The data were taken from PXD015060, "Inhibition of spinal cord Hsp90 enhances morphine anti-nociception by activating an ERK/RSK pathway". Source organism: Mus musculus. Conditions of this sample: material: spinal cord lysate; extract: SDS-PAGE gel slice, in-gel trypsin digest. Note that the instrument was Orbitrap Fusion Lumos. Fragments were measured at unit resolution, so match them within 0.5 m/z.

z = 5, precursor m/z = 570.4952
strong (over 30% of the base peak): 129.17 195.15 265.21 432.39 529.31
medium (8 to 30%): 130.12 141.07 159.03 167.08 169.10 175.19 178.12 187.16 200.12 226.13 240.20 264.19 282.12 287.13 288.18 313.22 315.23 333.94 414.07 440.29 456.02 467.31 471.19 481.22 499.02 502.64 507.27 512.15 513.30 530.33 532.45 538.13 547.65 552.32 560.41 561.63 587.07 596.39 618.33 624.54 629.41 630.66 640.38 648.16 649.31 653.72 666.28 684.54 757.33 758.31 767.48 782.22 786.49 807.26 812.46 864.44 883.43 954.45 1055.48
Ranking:
- GHSAQIAKPIRPGQHPAAS(ph)PTHPGTVR, probability 99%
Molecular formula: C120H195N42O37P
Matched intensity: 33%
Bond coverage: 9 of 26
Organism: Mus musculus
Order not shown by the fragments: G1-H2, A4-Q5, I6-S19, G24-V26
Assignments:
529.31 → y5
195.15 → b2
265.21 → y5++
432.39 → y4
530.33 → y5 isotope
167.08 → a2
175.19 → y1
666.28 → y6
864.44 → y8
481.22 → b5
282.12 → b3
767.48 → y7